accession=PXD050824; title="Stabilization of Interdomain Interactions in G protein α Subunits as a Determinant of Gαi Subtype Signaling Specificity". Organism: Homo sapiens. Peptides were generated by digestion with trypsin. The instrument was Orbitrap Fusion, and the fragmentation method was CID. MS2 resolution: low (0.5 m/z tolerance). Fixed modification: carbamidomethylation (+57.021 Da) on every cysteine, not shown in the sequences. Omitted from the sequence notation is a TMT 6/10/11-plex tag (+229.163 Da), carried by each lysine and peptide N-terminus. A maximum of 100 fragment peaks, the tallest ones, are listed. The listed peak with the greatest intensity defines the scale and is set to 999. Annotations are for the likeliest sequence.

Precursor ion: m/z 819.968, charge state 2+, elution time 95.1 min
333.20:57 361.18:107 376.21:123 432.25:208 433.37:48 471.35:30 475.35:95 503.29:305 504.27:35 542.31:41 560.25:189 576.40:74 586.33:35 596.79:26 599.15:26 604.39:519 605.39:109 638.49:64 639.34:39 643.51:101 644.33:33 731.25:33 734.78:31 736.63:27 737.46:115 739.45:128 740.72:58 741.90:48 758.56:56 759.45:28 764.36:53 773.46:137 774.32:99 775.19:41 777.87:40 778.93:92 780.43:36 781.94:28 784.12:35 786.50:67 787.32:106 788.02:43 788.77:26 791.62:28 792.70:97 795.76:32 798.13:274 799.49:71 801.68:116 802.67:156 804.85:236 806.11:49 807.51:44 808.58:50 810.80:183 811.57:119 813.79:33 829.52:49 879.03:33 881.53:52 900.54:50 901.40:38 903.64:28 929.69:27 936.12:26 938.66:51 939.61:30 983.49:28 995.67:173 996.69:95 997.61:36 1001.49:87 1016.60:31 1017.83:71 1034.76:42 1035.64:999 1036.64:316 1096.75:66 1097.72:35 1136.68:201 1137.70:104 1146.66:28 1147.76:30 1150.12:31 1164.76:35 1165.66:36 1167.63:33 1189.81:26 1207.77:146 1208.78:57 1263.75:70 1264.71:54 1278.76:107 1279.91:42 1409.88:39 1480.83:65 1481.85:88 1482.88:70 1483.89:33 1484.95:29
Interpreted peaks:
376.21: y1
638.49: y3
739.45: y4
881.53: y6
938.66: y7
1035.64: y8
1136.68: y9
1207.77: y10
1278.76: y11
361.18: b1
432.25: b2
503.29: b3
604.39: b4
758.56: b6
829.52: b7
900.54: b8
1001.49: b9
1164.76: b10
1263.75: b11
586.33: b4-H2O
983.49: b9-H2O
1146.66: b10-H2O
333.20: a1
576.40: a4
475.35: y2 or a3
810.80: precursor-H2O^2+
433.37: b2 iso1
504.27: b3 iso1
605.39: b4 iso1
759.45: b6 iso1
939.61: y7 iso1
1036.64: y8 iso1
1137.70: y9 iso1
1208.78: y10 iso1
1264.71: b11 iso1
1279.91: y11 iso1
Proposed sequence: MAATPGAATYVK - high
Formula: C68[13C]8H125N15[15N]2O20S; Monoisotopic mass: 1637.9217 Da; Bonds covered: 11 of 11; Source protein: BRCA2-interacting transcriptional repressor EMSY (EMSY, Q7Z589); Order taken from the database: none